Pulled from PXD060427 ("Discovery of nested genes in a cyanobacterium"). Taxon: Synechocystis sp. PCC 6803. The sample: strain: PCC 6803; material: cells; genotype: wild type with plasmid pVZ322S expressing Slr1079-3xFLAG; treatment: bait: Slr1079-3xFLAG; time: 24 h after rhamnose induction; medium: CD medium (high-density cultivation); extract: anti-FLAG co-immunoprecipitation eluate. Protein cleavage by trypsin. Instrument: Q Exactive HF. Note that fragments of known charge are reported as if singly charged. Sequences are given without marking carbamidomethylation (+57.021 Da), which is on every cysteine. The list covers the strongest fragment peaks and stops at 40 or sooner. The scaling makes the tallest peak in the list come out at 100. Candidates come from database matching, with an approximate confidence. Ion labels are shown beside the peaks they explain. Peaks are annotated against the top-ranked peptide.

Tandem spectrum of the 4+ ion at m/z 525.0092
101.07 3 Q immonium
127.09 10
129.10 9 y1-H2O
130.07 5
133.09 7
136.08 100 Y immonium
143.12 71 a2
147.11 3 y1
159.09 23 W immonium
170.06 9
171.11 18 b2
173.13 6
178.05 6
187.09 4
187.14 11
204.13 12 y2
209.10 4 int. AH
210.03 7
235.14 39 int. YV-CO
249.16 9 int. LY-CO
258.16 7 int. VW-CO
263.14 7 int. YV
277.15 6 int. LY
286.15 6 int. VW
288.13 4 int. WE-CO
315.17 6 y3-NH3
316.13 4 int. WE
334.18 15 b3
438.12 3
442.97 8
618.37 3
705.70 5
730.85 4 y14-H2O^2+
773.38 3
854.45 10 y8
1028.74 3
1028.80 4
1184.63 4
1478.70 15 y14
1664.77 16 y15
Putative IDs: {"GLYVWEDTAHAHGSQLQGK": "90%"}
Chemical formula: C93H137N27O29 | Calculated monoisotopic mass: 2096.0076 Da | Matched intensity: 80% | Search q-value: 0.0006 | Protein match: 3-amino-5-hydroxybenzoic acid synthase (slr1140, P73264) | Organism: Synechocystis sp. | Observed mass: 2096.008 Da | Residues whose order the peaks leave open: G1-L2, E6-A11, H12-Q17